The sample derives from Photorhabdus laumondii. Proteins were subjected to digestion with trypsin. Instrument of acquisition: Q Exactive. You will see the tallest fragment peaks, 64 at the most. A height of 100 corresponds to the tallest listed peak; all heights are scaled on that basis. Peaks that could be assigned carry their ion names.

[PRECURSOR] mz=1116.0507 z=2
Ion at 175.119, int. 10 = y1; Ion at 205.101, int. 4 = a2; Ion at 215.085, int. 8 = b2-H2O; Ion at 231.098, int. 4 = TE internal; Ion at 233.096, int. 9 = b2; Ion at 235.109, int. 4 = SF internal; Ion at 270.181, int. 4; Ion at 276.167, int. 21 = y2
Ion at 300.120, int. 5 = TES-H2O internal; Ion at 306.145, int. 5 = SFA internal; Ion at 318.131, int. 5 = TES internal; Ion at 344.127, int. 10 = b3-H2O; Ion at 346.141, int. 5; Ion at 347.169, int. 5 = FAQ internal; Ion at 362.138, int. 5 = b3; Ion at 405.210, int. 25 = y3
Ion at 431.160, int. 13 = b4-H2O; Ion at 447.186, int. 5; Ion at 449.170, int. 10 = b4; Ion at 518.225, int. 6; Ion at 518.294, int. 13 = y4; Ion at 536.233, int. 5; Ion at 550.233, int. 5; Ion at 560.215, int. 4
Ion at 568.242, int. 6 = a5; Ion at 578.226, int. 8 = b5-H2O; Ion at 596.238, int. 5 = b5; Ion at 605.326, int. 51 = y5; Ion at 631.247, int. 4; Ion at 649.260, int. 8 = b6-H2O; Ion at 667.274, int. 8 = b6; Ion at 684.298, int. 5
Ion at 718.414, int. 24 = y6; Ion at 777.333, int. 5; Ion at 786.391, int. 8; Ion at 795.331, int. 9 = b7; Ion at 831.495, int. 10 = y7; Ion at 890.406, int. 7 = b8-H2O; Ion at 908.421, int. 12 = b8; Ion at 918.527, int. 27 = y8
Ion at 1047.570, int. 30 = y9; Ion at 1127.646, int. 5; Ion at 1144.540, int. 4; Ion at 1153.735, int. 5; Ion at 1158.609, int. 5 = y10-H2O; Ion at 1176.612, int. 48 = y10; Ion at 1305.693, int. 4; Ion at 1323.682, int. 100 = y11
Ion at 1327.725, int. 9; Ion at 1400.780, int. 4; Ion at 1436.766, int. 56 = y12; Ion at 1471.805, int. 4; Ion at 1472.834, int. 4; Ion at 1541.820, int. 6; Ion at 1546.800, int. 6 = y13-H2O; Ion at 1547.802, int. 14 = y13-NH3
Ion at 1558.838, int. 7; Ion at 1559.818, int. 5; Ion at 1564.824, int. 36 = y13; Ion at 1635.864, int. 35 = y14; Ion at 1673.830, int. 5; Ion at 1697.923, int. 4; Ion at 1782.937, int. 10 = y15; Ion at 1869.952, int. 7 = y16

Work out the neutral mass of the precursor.
M = (m/z − 1.00728) × 2 = 2230.087 Da.

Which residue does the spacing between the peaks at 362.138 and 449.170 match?
A difference of 87.032 is observed; it matches serine (S), residue mass 87.032.

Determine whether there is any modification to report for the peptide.
No, there is none to report.

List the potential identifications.
MTESFAQLFEESLLSIETR
Certainty: 99%